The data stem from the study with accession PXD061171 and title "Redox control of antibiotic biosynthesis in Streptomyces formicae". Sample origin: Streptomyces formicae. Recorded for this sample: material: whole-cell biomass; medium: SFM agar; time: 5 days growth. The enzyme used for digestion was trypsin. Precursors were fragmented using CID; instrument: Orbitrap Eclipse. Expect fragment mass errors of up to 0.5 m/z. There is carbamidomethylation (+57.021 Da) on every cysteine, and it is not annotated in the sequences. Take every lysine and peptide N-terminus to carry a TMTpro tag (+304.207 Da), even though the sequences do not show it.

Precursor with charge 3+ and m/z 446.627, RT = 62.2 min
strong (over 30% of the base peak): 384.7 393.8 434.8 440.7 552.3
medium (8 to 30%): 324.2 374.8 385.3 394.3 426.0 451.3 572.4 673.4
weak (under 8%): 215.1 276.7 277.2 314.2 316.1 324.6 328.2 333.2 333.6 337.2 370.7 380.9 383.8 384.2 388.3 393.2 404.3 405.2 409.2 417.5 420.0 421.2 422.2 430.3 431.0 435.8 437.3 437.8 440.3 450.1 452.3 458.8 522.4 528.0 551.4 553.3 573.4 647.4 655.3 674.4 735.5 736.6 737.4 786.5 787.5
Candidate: VPATLTK (confidence 99%)
Modifications: only the fixed ones | Formula: C49[13C]14H110N10[15N]4O16 | Calculated monoisotopic mass: 1336.8575 Da | Matched intensity: 62% | Protein match: Htaa domain-containing protein (KY5_2268c, A0A291Q6Z4) | Precursor neutral mass: 1336.859 Da | Residues whose order the peaks leave open: P2-A3
Fragment annotation: y2²⁺ at 276.7 | b4²⁺ at 337.2 | y4-H2O²⁺ at 374.8 | y4²⁺ at 383.8 | b5-H2O²⁺ at 384.7 | b5²⁺ at 393.8 | b1 at 404.3 | b1 M+1 at 405.2 | precursor-H2O³⁺ at 440.7 | y1 at 451.3 | y1 M+1 at 452.3 | y2 at 552.3 | y2 M+1 at 553.3 | b3 at 572.4 | b3 M+1 at 573.4 | y3-H2O at 647.4 | b4 at 673.4 | b4 M+1 at 674.4 | b5 at 786.5 | b5 M+1 at 787.5